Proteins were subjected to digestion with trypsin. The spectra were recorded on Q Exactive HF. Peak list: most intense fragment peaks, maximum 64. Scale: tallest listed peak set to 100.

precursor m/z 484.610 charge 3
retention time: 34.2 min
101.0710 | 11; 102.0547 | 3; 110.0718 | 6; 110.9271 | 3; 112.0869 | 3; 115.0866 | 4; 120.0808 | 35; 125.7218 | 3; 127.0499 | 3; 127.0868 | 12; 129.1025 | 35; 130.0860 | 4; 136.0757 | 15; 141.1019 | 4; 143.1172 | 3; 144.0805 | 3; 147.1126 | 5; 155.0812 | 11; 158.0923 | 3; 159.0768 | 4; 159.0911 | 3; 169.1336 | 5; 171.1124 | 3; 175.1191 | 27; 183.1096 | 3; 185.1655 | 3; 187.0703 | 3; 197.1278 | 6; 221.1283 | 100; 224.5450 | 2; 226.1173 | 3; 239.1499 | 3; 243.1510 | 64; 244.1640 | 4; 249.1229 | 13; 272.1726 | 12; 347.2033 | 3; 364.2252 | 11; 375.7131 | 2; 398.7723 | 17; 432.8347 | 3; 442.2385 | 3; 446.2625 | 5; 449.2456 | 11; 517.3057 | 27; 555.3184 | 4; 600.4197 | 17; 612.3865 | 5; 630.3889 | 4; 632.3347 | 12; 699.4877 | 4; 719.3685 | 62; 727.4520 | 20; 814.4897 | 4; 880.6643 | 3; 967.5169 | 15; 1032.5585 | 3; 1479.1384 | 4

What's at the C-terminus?
Arginine, written R.

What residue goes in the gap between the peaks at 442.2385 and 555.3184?
The match is leucine or isoleucine (L/I): gap 113.0799, residue mass 113.0841.

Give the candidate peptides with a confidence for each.
DAVRIPTVDGRPR [secure, 98%]

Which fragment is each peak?
112.0869 Imm-R-NH3, 158.0923 y1-NH3, 159.0768 a2, 175.1191 y1, 187.0703 b2, 243.1510 y4++, 272.1726 y2, 442.2385 b4, 446.2625 y12+++, 449.2456 y8++, 555.3184 b5, 967.5169 b9